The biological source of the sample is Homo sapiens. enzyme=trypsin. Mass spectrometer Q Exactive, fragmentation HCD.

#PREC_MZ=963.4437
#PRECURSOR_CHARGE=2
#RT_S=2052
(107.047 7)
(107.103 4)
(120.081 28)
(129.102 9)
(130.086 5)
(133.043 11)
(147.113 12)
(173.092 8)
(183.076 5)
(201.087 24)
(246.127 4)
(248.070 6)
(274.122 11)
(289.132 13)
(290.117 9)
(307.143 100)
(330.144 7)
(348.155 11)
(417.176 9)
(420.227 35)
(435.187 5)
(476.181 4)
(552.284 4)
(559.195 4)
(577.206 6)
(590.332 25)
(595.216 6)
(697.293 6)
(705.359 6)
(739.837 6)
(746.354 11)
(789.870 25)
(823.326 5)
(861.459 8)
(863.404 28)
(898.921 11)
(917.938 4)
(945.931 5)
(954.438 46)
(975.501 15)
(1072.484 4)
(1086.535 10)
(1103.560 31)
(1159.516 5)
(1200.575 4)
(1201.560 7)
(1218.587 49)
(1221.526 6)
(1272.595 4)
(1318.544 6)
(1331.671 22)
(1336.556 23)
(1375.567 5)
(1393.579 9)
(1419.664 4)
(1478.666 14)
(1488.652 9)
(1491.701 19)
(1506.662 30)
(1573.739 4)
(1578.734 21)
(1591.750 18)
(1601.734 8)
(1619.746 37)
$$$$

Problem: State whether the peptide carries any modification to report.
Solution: Yes, the following: carbamidomethylation on C5 and carbamidomethylation on C15.

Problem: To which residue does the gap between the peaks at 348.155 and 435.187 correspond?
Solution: The gap comes to 87.032. The residue that fits is serine (S), residue mass 87.032.

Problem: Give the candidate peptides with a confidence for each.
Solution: EAFSC[+57.0215]IDQNRDGIIC[+57.0215]K
Est. probability: 0.99

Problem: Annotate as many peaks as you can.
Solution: Imm-F at 120.081; y1-H2O at 129.102; y1-NH3 at 130.086; Imm-C(cam) at 133.043; y1 at 147.113; a2 at 173.092; b2-H2O at 183.076; b2 at 201.087; internal-C[+57.0215]I-CO at 246.127; internal-SC[+57.0215] at 248.070; internal-C[+57.0215]I at 274.122; y2-H2O at 289.132; y2-NH3 at 290.117; y2 at 307.143; b3-H2O at 330.144; b3 at 348.155; b4-H2O at 417.176; y3 at 420.227; b4 at 435.187; internal-SC[+57.0215]ID at 476.181; y9 2+ at 552.284; b5-H2O at 577.206; y5 at 590.332; b5 at 595.216; b12 2+ at 697.293; y6 at 705.359; y12 2+ at 746.354; y13 2+ at 789.870; b7 at 823.326; y7 at 861.459; y14 2+ at 863.404; y15 2+ at 898.921; parent-H2O 2+ at 954.438; y8 at 975.501; y9-NH3 at 1086.535; y9 at 1103.560; y10-H2O at 1200.575; y10-NH3 at 1201.560; y10 at 1218.587; b10 at 1221.526; b11-H2O at 1318.544; y11 at 1331.671; b11 at 1336.556; b12-H2O at 1375.567; b12 at 1393.579; a13 at 1478.666; b13-H2O at 1488.652; y12 at 1491.701; b13 at 1506.662; y13 at 1578.734; a14 at 1591.750; b14-H2O at 1601.734; b14 at 1619.746

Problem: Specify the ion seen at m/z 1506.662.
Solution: mz=1506.662; ion=b13; description=the first 13 residues (EAFSCIDQNRDGI), charge 1+